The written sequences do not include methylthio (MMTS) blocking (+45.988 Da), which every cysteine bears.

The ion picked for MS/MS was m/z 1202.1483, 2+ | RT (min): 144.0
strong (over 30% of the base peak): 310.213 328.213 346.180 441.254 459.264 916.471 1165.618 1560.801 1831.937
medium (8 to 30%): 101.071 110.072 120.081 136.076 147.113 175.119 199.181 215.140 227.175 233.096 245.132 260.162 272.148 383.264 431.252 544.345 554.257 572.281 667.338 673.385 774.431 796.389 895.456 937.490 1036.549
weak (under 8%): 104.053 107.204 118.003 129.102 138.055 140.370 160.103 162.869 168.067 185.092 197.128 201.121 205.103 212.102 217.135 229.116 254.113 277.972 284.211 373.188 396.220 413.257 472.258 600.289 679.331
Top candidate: unassigned
Observed mass: 2402.282 Da

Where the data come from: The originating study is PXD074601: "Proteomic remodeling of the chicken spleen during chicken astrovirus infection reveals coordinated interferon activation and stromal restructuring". The sample comes from Gallus gallus. Experimental condition: strain: specific-pathogen-free White Leghorn; material: spleen; time: 4 days post-infection. The protease used was trypsin. Spectrometer: Q Exactive.